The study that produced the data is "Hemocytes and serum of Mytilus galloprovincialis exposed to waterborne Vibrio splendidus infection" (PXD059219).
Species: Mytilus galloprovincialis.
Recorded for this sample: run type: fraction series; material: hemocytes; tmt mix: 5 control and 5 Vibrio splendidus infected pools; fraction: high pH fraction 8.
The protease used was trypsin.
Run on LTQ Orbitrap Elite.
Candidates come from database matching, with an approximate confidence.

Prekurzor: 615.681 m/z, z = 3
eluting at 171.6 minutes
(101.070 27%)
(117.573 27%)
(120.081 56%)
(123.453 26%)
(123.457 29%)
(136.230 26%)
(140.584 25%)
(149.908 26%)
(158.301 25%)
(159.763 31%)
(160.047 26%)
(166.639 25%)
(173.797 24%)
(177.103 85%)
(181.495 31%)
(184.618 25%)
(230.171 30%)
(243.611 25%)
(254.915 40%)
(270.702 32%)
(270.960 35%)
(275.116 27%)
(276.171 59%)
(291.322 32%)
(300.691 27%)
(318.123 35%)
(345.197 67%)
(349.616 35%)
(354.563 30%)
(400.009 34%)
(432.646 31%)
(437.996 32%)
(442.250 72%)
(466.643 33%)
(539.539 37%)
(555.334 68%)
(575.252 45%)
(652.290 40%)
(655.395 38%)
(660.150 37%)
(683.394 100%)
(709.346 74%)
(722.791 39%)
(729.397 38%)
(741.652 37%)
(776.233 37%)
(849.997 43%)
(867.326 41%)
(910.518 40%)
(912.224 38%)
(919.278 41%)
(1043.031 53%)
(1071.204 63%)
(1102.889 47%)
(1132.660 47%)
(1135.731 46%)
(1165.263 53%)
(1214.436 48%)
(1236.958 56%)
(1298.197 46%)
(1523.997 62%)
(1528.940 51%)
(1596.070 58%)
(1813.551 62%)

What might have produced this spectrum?
* [+229.1629]-DPIQLNLLFVQC[+57.0215]R, confident, 99%

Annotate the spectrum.
683.394 (b4); 709.346 (y5); 442.250 (b2); 555.334 (b3); 345.197 (b1); 120.081 (imm F); 910.518 (b6); 655.395 (a4); 318.123 (y2-17); 230.171 (cleaved tag); 101.070 (imm Q)

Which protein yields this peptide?
Talin (MGAL_10B081162, A0A8B6F0P5), residues 211 to 223.

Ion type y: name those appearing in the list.
y5.